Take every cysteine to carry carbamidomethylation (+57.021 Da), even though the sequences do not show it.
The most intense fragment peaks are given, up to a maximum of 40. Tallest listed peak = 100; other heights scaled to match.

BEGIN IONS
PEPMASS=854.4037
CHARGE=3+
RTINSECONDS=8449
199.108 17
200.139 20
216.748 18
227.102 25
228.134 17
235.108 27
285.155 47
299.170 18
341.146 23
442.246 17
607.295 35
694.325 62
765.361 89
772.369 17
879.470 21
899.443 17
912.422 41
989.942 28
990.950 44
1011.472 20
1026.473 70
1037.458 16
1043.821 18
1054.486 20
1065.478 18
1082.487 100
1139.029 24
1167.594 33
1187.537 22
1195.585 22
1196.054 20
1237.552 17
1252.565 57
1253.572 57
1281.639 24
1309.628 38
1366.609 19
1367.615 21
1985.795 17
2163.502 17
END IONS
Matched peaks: no ion series assigned
Ranked matches: unassigned
Observed mass: 2560.189 Da

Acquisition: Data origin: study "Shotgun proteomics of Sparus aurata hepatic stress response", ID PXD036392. The biological material was derived from Sparus aurata. The sample: material: liver; trial: overcrowding; time: 54 days. Proteins were subjected to digestion with trypsin. MS/MS acquired on Q Exactive.